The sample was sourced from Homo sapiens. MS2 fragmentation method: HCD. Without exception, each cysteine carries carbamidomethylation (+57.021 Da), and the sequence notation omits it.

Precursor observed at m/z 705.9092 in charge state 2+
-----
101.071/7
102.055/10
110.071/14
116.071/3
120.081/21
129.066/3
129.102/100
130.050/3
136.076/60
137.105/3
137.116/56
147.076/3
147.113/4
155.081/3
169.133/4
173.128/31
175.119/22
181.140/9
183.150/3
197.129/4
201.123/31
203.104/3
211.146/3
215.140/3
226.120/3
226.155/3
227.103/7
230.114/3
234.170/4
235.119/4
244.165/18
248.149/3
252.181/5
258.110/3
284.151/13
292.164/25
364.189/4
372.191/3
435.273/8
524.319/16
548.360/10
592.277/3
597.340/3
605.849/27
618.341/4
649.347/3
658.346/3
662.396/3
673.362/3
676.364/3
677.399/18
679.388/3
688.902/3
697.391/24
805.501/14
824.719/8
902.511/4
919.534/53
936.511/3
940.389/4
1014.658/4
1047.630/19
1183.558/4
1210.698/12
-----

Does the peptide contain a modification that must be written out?
No, none.

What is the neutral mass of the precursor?
Using (m/z − 1.00728) × 2, the mass is 1409.804 Da.

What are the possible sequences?
SLYKNKEIFLR, 99%

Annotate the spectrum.
imm(E)	102.055
imm(F)	120.081
imm(Y)	136.076
a2	173.128
y1	175.119
b2	201.123
YK internal	292.164
b3	364.189
NKE internal	372.191
y3	435.273
y8++	524.319
y4	548.360
y9-NH3++	597.340
y9++	605.849
y10++	662.396
y5	677.399
precursor-NH3++	697.391
y6	805.501
y7-NH3	902.511
y7	919.534
y8	1047.630
y9	1210.698